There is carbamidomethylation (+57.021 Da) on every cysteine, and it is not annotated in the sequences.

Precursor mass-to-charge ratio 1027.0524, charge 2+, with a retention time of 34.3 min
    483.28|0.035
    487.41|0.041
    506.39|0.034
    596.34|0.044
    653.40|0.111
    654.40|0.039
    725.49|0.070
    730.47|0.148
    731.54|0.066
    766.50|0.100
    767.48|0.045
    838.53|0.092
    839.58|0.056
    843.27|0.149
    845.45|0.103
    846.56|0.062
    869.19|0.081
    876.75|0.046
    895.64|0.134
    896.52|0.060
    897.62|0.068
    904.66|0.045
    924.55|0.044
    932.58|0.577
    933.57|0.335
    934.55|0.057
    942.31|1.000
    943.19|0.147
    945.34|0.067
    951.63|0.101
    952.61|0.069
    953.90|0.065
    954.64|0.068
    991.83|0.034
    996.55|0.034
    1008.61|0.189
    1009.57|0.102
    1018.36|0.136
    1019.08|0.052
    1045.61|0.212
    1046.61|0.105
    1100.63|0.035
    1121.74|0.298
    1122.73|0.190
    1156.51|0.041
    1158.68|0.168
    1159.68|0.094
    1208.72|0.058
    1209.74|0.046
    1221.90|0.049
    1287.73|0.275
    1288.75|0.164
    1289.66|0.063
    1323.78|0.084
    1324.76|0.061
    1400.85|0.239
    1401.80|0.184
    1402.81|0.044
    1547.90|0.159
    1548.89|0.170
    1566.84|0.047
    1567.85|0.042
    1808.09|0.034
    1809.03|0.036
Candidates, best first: {"GIPTHFIELLSDNEQLVK": 0.99}
Modified residues: none
Formula: C93H149N23O29
Precursor error: +0.5 ppm
Intensity explained: 80%
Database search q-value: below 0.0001
Protein: Phosphoribosylaminoimidazole-succinocarboxamide synthase (purC, A0AAC9QVI7)
Position in protein: 65-82
Taxon: Eubacterium limosum
Precursor neutral mass: 2052.090 Da
Assigned peaks: 487.41 y4+, 506.39 b5+, 653.40 b6+, 654.40 b6+ isotope, 730.47 y6+, 731.54 y6+ isotope, 766.50 b7+, 767.48 b7+ isotope, 843.27 y14++, 845.45 y7+, 846.56 y7+ isotope, 895.64 b8+, 896.52 b8+ isotope, 932.58 y8+, 933.57 y8+ isotope, 942.31 y16++, 1008.61 b9+, 1009.57 b9+ isotope, 1018.36 prec-H2O++, 1045.61 y9+, 1046.61 y9+ isotope, 1121.74 b10+, 1122.73 b10+ isotope, 1158.68 y10+, 1159.68 y10+ isotope, 1208.72 b11+, 1209.74 b11+ isotope, 1287.73 y11+, 1288.75 y11+ isotope, 1323.78 b12+, 1324.76 b12+ isotope, 1400.85 y12+, 1401.80 y12+ isotope, 1547.90 y13+, 1548.89 b14-H2O+, 1566.84 b14+, 1567.85 b14+ isotope, 1808.09 b16+, 1809.03 b16+ isotope

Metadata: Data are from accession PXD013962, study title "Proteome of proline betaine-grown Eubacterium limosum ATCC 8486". The sample was prepared from Eubacterium limosum. Recorded for this sample: strain: ATCC 8486; material: cells; medium: defined medium with 50 mM proline betaine; treatment: growth substrate proline betaine. The proteins underwent trypsin digestion. Run on Orbitrap Fusion. The fragment scans are low resolution (about ±0.5 m/z).